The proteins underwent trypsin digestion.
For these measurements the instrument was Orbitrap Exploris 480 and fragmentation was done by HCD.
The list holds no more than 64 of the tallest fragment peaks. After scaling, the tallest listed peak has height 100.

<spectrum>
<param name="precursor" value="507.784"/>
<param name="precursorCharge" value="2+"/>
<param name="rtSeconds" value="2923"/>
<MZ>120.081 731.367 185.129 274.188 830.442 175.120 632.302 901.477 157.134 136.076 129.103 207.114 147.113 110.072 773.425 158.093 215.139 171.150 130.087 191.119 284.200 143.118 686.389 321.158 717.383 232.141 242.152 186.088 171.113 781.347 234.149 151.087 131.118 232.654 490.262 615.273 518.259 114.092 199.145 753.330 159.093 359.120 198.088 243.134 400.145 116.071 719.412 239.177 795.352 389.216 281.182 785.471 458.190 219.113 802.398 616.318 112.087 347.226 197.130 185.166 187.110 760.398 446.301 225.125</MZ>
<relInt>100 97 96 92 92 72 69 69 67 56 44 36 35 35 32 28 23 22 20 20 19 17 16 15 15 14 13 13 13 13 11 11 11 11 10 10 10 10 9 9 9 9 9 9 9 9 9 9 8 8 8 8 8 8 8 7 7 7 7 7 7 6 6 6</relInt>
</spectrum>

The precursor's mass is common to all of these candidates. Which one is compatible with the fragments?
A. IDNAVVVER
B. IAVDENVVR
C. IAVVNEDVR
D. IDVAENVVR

Answer: C (IAVVNEDVR). Matches (b and y ions) = 2 for A, 7 for B, 10 for C and 3 for D.

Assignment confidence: very high
What each peak is: 112.087 imm R-NH3, 143.118 int. AV-CO, 157.134 a2, 158.093 y1-NH3, 171.113 int. AV, 171.150 int. VV-CO, 175.120 y1, 185.129 b2, 199.145 int. VV, 274.188 y2, 284.200 b3, 359.120 int. NED, 389.216 y3, 458.190 int. VNED, 518.259 y4, 615.273 y5-NH3, 632.302 y5, 731.367 y6, 830.442 y7, 901.477 y8